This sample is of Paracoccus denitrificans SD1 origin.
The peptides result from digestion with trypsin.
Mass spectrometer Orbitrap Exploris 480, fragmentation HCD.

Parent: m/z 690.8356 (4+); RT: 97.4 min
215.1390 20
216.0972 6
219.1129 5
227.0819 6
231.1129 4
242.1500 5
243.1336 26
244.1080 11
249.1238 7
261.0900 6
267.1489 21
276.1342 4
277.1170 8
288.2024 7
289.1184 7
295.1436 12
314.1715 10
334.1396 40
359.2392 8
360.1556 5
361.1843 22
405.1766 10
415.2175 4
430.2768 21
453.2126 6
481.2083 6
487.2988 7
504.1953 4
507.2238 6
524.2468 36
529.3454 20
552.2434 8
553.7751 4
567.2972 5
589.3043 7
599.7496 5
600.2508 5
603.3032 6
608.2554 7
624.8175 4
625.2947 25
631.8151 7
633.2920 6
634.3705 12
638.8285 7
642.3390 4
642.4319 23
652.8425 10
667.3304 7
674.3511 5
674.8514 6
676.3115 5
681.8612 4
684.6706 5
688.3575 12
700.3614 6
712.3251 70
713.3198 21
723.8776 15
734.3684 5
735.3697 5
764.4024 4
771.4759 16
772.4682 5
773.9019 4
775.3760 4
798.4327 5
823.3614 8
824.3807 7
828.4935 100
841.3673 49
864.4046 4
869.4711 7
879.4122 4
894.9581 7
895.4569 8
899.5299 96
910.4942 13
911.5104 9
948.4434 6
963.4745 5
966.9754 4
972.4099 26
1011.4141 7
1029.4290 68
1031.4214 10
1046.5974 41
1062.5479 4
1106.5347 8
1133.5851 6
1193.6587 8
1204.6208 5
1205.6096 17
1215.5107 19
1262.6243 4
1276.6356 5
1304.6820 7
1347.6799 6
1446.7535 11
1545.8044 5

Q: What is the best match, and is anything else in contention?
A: {"IEATYGVDKEVVAAVWGMESTYGER": "confident"}

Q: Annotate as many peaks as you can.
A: 361.1843 y3+, 524.2468 y4+, 625.2947 y5+, 712.3251 y6+, 841.3673 y7+, 972.4099 y8+, 1029.4290 y9+, 1215.5107 y10+, 608.2554 y10++, 676.3115 y18+++, 243.1336 b2+, 314.1715 b3+, 415.2175 b4+, 734.3684 b7+, 1106.5347 b10+, 553.7751 b10++, 1205.6096 b11+, 603.3032 b11++, 1304.6820 b12+, 652.8425 b12++, 688.3575 b13++, 1446.7535 b14+, 723.8776 b14++, 1545.8044 b15+, 894.9581 b17++, 507.2238 y4-NH3+, 823.3614 y7-H2O+, 1011.4141 y9-H2O+, 599.7496 y10-NH3++, 764.4024 b15-H2O++, 215.1390 a2+, 242.1500 internal-VAA, 244.1080 internal-WG, 261.0900 internal-ME, 600.2508 y10-NH3++ isotope, 895.4569 b17++ isotope
Probably co-isolated: GEFFAGELVAALR, charge 2, m/z 690.37; its peaks: 288.2024 y2+, 334.1396 b3+, 359.2392 y3+, 430.2768 y4+, 481.2083 b4+, 529.3454 y5+, 552.2434 b5+, 642.4319 y6+, 771.4759 y7+, 828.4935 y8+, 899.5299 y9+, 1046.5974 y10+, 1193.6587 y11+